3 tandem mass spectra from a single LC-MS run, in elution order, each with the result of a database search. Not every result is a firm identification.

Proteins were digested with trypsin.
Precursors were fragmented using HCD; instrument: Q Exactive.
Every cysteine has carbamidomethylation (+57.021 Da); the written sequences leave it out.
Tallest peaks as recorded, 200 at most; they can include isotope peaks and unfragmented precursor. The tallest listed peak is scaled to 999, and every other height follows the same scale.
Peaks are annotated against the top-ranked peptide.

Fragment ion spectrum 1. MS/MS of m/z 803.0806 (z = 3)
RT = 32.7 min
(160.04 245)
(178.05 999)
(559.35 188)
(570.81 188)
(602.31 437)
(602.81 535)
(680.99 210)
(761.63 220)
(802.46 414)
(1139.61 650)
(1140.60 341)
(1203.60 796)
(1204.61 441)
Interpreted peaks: nothing assigned
Call: unassigned

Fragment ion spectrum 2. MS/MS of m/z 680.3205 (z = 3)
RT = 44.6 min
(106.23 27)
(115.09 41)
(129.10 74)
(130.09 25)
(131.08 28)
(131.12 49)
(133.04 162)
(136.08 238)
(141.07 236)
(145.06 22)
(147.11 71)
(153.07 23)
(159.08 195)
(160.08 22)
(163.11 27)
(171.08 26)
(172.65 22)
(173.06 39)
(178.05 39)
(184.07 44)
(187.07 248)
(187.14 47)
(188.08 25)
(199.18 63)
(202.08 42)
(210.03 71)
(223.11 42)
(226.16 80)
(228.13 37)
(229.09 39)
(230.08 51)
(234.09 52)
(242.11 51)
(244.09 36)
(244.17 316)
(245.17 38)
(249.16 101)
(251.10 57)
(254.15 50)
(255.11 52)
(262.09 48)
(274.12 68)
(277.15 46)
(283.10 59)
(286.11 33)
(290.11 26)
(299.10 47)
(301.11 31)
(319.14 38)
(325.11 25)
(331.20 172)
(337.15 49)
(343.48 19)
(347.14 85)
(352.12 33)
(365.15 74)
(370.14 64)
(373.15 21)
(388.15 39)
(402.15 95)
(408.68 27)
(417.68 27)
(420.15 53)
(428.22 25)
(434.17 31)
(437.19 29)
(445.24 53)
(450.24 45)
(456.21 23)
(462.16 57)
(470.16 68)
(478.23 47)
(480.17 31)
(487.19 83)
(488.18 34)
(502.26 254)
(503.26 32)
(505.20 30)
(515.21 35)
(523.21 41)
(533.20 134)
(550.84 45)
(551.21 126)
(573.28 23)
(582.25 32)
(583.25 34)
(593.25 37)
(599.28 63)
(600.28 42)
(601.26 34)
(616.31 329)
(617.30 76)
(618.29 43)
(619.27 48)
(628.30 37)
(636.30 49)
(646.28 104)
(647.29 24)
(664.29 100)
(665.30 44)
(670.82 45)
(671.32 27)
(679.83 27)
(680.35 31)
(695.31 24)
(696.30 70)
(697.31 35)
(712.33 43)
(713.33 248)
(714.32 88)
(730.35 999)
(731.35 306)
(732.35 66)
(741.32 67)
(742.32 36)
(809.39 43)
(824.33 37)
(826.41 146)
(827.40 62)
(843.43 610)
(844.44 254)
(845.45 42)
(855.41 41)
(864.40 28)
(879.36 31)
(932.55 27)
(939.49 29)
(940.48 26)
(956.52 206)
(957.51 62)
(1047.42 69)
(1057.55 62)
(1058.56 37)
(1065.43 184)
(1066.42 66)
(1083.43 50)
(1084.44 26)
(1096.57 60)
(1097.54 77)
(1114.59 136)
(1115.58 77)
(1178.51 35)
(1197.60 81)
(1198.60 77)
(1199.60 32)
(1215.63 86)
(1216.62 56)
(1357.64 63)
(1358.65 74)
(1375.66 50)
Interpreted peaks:
147.11 y1+
244.17 y2+
331.20 y3+
445.24 y4+
502.26 y5+
616.31 y6+
730.35 y7+
843.43 y8+
956.52 y9+
1057.55 y10+
1114.59 y11+
1215.63 y12+
1375.66 y13+
826.41 y15++
187.07 b2+
244.09 b3+
301.11 b4+
388.15 b5+
551.21 b6+
664.29 b7+
824.33 b8+
1083.43 b11+
129.10 y1-H2O+
130.09 y1-NH3+
226.16 y2-H2O+
599.28 y6-NH3+
712.33 y7-H2O+
713.33 y7-NH3+
939.49 y9-NH3+
1096.57 y11-H2O+
1357.64 y13-H2O+
1358.65 y13-NH3+
283.10 b4-H2O+
370.14 b5-H2O+
533.20 b6-H2O+
646.28 b7-H2O+
1065.43 b11-H2O+
1178.51 b12-H2O+
159.08 a2+
636.30 a7+
145.06 int(GS)
173.06 int(DG)
184.07 int(NS-H2O)
202.08 int(NS)
223.11 int(SY-CO)
228.13 int(LN)
229.09 int(NN)
230.08 int(DGG)
234.09 int(CT-CO)
249.16 int(YI-CO)
251.10 int(SY)
262.09 int(CT)
274.12 int(IC)
277.15 int(YI)
286.11 int(NNG)
365.15 int(GGSY)
373.15 int(NGNS)
420.15 int(CTGT)
437.19 int(YIC)
133.04 imm. C(cam)
136.08 imm. Y
160.08 a2+ isotope
188.08 b2+ isotope
245.17 y2+ isotope
503.26 y5+ isotope
665.30 b7+ isotope
731.35 y7+ isotope
844.44 y8+ isotope
845.45 y8+ 2nd isotope
1058.56 y10+ isotope
1216.62 y12+ isotope
Call: ADGGSYICTGTLLNNGNSPK
Confidence: 0.99

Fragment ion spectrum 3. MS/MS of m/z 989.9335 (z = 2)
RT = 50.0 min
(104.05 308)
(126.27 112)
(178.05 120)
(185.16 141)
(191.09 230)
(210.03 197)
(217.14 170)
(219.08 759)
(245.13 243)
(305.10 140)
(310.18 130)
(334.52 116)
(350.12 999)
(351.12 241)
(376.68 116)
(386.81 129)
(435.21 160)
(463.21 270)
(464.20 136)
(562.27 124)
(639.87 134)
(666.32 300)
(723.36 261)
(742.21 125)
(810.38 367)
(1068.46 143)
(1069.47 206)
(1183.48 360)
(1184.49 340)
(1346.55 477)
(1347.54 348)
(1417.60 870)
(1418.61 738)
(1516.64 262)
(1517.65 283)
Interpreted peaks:
310.18 y2+
666.32 y5+
810.38 y7+
1068.46 y9+
1183.48 y10+
219.08 b2+
191.09 a2+
104.05 imm. M
Call: SMM(ox)LVAFDEESGPCVYK
Confidence: 0.65
Also possible: SMMLVAFDEESGP(ox)CVYK (0.20)